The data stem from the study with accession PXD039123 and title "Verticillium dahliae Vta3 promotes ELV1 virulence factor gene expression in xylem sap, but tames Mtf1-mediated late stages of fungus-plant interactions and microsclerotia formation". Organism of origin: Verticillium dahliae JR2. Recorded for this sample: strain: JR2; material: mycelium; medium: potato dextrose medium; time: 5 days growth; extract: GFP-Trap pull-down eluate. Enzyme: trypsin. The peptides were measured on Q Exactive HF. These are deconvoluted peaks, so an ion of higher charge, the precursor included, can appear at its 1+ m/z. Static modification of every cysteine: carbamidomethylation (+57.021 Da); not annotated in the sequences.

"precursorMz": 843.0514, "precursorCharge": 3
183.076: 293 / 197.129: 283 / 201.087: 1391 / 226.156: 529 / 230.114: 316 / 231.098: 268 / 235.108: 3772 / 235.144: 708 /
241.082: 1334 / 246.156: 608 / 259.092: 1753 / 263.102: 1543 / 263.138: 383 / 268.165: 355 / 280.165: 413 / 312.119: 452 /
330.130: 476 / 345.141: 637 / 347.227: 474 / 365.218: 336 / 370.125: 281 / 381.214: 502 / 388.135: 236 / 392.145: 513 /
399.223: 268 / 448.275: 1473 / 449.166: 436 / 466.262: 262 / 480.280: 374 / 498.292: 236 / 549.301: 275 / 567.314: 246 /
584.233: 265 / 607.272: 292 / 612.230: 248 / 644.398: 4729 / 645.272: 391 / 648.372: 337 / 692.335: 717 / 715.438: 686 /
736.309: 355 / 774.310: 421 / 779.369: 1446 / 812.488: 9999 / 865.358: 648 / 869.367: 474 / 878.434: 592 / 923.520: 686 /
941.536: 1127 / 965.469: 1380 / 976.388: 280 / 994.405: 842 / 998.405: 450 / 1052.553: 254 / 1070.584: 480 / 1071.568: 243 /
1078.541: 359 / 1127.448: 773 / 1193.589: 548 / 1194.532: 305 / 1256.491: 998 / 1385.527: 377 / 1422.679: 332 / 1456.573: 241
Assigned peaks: 347.227 y3 +TVK, 448.275 y4 +T, 644.398 y6 +PV, 715.438 y7 +A, 812.488 y8 +P, 941.536 y9 +E, 263.102 b2 +DF, 392.145 b3 +E, 449.166 b4 +G, 612.230 b5 +Y, 869.367 b7 +KE, 998.405 b8 +E, 1127.448 b9 +E, 1256.491 b10 +E, 1385.527 b11 +E, 1456.573 b12 +A, 923.520 y9-H2O, 1052.553 y10-H2O, 235.108 a2, 584.233 a5, 183.076 int EA-H2O, 197.129 int PV, 201.087 int EA, 231.098 int EE-CO, 241.082 int EE-H2O, 259.092 int EE, 268.165 int APV, 312.119 int EEA-H2O, 330.130 int EEA, 365.218 int PAPV, 370.125 int EEE-H2O, 388.135 int EEE, 399.223 int PVTT, 466.262 int PAPVT, 498.292 int PVTTV, 567.314 int PAPVTT
Sequences that fit:
* DFEGYKEEEEEAEEPAPVTTVK via the M+1 peak (prob. 0.90)
Molecular formula: C110H164N24O44
Calculated monoisotopic mass: 2525.1333 Da
Share of listed intensity explained: 72%